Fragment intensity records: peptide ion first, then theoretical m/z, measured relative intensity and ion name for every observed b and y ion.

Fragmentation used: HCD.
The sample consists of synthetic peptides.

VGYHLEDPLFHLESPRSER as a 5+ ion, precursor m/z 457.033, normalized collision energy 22
```text
157.097	5.7 b2
175.119	3.1 y1
366.193	3.3 y6++
370.860	7.9 y9+++
407.690	10.0 b7++
419.883	9.3 y10+++
430.715	6.6 y7++
436.884	2.4 b11+++
456.217	3.3 b8++
457.577	32.1 y11+++
487.257	22.2 y8++
489.928	100.0 y12+++
528.271	13.5 y13+++
555.786	20.5 y9++
571.285	9.5 y14+++
608.979	17.0 y15+++
629.320	17.1 y10++
654.666	2.0 y16+++
685.862	4.0 y11++
734.389	2.2 y12++
814.373	4.5 b7
1024.510	2.4 b9
```

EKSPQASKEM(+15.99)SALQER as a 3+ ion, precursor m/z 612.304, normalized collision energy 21
```text
175.119	4.5 y1
258.145	22.2 b2
345.177	33.4 b3
425.708	1.2 y7++
432.220	2.8 y3
490.229	1.6 y8++
493.251	2.5 b9++
545.304	4.3 y4
554.277	2.1 y9++
566.769	2.6 b10++
570.288	1.9 b5
597.793	10.8 y10++
616.341	2.2 y5
633.311	11.0 y11++
645.803	2.4 b12++
697.341	2.6 y12++
703.373	3.8 y6
745.867	88.7 y13++
766.375	1.3 b14++
789.383	100.0 y14++
830.896	3.6 b15++
856.452	1.7 b8
```

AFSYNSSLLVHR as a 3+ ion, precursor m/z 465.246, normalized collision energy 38
```text
156.593	3.0 y2++
175.119	82.9 y1
206.127	1.6 y3++
219.113	28.3 b2
262.669	3.8 y4++
306.145	5.1 b3
312.178	65.5 y2
319.211	2.1 y5++
362.727	3.1 y6++
406.243	3.3 y7++
411.246	89.3 y3
463.264	3.1 y8++
524.330	100.0 y4
544.796	0.8 y9++
637.414	54.1 y5
724.446	58.3 y6
811.478	66.7 y7
925.521	69.7 y8
1088.585	3.4 y9
1175.617	1.5 y10
```

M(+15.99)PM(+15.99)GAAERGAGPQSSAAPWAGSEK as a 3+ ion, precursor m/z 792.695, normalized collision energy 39
```text
147.113	46.6 y1
182.097	5.4 y3++
245.095	34.1 b2
246.127	16.2 y5++
276.155	23.5 y2
363.187	35.8 y3
387.693	10.1 y7++
392.131	3.8 b3
420.209	81.1 y4
449.152	1.2 b4
491.246	91.7 y5
520.189	1.4 b5
531.229	5.1 b11++
658.318	3.9 y13++
677.325	24.4 y6
730.816	1.5 b15++
774.378	100.0 y7
828.908	3.6 y17++
845.415	18.7 y8
916.452	11.6 y9
928.948	3.0 y19++
964.466	3.6 y20++
992.977	8.6 y21++
1003.484	8.1 y10
1066.495	2.2 y22++
1090.516	8.8 y11
1315.628	2.3 y13
1372.649	2.1 y14
```

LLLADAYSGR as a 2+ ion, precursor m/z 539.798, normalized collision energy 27
```text
175.119	0.6 y1
227.175	70.2 b2
232.140	1.4 y2
319.172	6.0 y3
334.654	0.3 y6++
340.259	16.3 b3
370.172	0.5 y7++
411.297	3.3 b4
426.714	10.0 y8++
482.236	12.1 y4
483.256	4.2 y9++
526.324	1.4 b5
553.273	17.9 y5
597.361	1.1 b6
668.300	47.4 y6
739.337	68.3 y7
760.424	0.4 b7
852.421	100.0 y8
965.505	7.4 y9
```